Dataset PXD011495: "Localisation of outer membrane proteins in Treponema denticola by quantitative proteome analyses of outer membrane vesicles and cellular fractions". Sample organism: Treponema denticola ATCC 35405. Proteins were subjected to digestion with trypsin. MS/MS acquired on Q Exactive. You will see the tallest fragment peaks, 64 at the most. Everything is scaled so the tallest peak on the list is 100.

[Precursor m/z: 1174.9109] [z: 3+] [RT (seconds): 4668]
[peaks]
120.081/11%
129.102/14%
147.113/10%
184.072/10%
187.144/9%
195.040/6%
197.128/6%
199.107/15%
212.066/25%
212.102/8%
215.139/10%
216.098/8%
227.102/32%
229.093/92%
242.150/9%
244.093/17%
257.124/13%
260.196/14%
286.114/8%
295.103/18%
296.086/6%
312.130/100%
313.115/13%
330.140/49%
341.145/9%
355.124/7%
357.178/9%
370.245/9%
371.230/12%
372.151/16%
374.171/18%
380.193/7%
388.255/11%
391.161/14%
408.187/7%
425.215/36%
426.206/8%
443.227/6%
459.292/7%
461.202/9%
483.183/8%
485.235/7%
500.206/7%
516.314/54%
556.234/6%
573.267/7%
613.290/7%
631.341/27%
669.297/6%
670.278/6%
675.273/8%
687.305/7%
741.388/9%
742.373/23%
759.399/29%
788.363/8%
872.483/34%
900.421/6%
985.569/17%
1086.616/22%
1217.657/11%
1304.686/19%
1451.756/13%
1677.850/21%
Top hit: NNTIFDQLTNDNKNVNPEFSMTLIQDGAQIK, probability 99%
Modifications: none | Formula: C151H240N42O53S | Theoretical neutral mass: 3521.7097 Da | Precursor error: +0.3 ppm | Bond coverage: 17 of 30 | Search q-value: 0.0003 | From protein: Lipoprotein (TDE_0186, Q73RA5) | Protein positions: 96-126 | Protein's organism: Treponema denticola
Assigned peaks: b3-H2O+ = 312.130, b2+ = 229.093, y5+ = 516.314, b3+ = 330.140, b4-H2O+ = 425.215, y8+ = 872.483, internal-PE = 227.102, y7+ = 759.399, y6+ = 631.341, b2-NH3+ = 212.066, y7-NH3+ = 742.373, y10+ = 1086.616, y15+ = 1677.850, y12+ = 1304.686, internal-PEF = 374.171, internal-DQ = 244.093, y9+ = 985.569, internal-QDGA = 372.151, internal-PE-CO = 199.107, internal-FDQ = 391.161, y2+ = 260.196, y1-H2O+ = 129.102, b3-NH3+ = 313.115, y13+ = 1451.756, internal-GAQ = 257.124, y3-NH3+ = 371.230, imm F = 120.081, y3+ = 388.255, y11+ = 1217.657, y1+ = 147.113, internal-TI = 215.139, internal-TI-CO = 187.144, y3-H2O+ = 370.245, y7-H2O+ = 741.388, internal-DQL = 357.178, internal-QL = 242.150, internal-PEFS = 461.202, internal-NPE = 341.145, internal-NT = 216.098, internal-NP = 212.102, b5-NH3+ = 573.267, b6-H2O+ = 687.305, y4+ = 459.292, internal-TI-H2O = 197.128, b4+ = 443.227